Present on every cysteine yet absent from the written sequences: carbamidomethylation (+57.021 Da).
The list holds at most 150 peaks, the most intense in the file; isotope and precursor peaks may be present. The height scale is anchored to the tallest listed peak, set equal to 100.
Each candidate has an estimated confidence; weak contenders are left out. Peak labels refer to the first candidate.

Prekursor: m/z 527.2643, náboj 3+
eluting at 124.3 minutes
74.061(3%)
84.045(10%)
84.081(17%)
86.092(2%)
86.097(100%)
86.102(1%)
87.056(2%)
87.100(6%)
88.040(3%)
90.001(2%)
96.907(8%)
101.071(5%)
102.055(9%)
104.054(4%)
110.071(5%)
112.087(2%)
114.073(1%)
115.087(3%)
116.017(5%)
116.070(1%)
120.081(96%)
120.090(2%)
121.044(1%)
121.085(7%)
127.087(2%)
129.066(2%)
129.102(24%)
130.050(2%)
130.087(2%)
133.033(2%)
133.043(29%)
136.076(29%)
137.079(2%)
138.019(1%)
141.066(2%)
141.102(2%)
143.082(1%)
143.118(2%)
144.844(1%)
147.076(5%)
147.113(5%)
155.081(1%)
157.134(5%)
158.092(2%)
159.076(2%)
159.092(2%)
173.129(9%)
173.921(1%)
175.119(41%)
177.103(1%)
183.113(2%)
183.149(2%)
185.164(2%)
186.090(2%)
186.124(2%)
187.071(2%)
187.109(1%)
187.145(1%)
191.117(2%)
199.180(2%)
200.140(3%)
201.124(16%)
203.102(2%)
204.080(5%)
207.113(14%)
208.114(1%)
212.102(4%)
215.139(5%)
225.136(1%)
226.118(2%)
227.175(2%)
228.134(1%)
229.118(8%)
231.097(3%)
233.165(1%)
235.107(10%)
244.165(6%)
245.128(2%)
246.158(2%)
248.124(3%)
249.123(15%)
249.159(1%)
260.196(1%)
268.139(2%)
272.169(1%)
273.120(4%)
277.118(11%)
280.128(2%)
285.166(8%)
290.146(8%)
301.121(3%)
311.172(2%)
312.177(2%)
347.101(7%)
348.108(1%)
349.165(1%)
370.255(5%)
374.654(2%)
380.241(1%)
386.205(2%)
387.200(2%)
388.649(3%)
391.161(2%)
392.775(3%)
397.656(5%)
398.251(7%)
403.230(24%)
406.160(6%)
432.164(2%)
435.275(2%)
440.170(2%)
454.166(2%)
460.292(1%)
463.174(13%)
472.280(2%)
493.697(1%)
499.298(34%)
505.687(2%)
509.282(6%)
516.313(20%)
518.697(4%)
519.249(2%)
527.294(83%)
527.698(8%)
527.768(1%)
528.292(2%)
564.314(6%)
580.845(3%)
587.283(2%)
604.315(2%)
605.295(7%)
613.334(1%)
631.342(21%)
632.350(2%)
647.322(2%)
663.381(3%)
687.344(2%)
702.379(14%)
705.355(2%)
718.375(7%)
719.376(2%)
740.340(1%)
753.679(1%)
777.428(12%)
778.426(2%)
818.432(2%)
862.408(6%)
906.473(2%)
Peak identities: L/I immonium (86.10) | F immonium (120.08) | y1 (175.12) | C(cam) immonium (133.04) | y3 (403.23) | y5 (631.34) | y4 (516.31) | K-NH3 immonium (84.08) | internal DL-CO (201.12) | internal FE-CO (249.12) | y6 (702.38) | internal FE (277.12) | E-H2O immonium (84.05) | E immonium (102.06) | internal DL (229.12) | y2 (290.15) | b6 (718.38) | F immonium isotope (121.09) | b5 (605.30) | internal CAD (347.10) | L/I immonium isotope (87.10) | internal FEE (406.16) | y7 (862.41) | y2-NH3 (273.12) | b2 (200.14) | D immonium (88.04) | b6 isotope (719.38) | y5 isotope (632.35) | y1-NH3 (158.09) | R-NH3 immonium (112.09) | y3-NH3 (386.21) | internal AD (187.07) | b2-NH3 (183.11) | internal AD-CO (159.08) | internal LI-CO (199.18) | internal LI (227.18) | b5-H2O (587.28) | internal CAD isotope (348.11) | y5-H2O (613.33)
Candidate: AKFEEICADLIDR, moderate, 75%; else AKFEELCADLIDR, very low, 25%
I/L variants: identical fragment masses.
Precursor neutral mass: 1578.771 Da

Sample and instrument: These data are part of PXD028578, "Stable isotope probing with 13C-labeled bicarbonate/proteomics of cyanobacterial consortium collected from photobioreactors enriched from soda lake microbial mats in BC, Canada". The sample material stems from Phormidium sp. OSCR. Cell pellets lysed in SDT buffer with bead beating and heating; FASP tryptic digestion; nanoLC on 50 cm PepMap C18 column, 260 min gradient, Q Exactive Plus Orbitrap; 13C/12C of peptides by Calis-p. Experimental condition: material: cell pellet; treatment: 13C-bicarbonate (2% 13C); setting: stirred photobioreactor, 16:8 h light:dark. The digestion used trypsin. Fragmented using HCD.